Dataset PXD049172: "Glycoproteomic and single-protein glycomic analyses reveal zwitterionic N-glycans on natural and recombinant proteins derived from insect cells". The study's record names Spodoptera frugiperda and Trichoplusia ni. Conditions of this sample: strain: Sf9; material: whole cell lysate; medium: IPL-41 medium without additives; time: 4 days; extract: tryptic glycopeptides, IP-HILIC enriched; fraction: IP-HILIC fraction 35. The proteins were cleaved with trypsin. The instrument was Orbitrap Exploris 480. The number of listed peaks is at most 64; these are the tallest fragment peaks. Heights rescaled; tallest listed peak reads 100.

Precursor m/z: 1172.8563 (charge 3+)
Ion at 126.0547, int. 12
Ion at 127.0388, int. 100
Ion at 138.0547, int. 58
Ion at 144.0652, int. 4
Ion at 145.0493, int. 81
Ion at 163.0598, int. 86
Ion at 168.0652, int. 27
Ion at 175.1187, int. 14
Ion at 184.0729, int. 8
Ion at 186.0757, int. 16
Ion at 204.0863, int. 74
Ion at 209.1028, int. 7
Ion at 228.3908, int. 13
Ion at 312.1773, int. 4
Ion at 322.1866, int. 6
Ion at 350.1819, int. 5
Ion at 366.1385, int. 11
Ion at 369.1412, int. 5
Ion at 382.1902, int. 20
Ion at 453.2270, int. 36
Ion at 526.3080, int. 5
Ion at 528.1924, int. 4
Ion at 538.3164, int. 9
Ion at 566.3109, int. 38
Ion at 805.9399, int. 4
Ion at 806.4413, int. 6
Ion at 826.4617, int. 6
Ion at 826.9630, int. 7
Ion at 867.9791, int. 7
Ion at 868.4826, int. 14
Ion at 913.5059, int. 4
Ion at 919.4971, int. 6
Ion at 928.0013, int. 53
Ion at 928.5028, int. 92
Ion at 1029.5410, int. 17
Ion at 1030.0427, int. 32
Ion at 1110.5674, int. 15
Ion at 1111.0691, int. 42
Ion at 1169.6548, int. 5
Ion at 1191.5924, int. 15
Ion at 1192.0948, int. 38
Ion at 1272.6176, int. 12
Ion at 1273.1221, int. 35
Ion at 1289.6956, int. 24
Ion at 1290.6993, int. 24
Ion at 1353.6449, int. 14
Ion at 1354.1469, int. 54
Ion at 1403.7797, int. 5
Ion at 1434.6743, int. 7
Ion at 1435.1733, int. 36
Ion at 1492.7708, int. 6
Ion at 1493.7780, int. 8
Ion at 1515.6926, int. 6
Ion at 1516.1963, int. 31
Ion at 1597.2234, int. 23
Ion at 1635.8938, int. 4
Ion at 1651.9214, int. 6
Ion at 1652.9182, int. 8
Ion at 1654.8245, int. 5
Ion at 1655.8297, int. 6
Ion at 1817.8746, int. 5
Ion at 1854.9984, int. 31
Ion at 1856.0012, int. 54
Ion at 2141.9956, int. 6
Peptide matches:
1) MLHALPHIN[Glycan:HexNAc2Hex9]VTLHR: 0.90
PTMs: an N-glycan of composition HexNAc2Hex9 on N9 | Precursor error: -0.3 ppm | Cleavages seen: 7 of 13 | Observed mass: 3515.547 Da
Marked peaks: 928.50: Y1 2+ M+1, 204.09: ox HexNAc, 138.05: ox HexNAc fragment, 1856.00: Y1 M+1, 928.00: Y1 2+, 566.31: b5, 1192.09: Y4 2+ M+1, 453.23: b4, 1273.12: Y5 2+ M+1, 1030.04: Y2 2+ M+1, 1855.00: Y1, 168.07: ox HexNAc-2H2O, 382.19: b3, 1029.54: Y2 2+, 186.08: ox HexNAc-H2O, 1191.59: Y4 2+, 1110.57: Y3 2+, 175.12: y1, 1272.62: Y5 2+, 366.14: ox HexHexNAc, 538.32: a5, 1652.92: Y0 M+1, 826.96: Y0 2+ M+1, 322.19: int(LHA), 826.46: Y0 2+, 1651.92: Y0, 526.31: y4, 144.07: ox HexNAc fragment, 312.18: y2, 913.51: b8, 528.19: ox Hex2HexNAc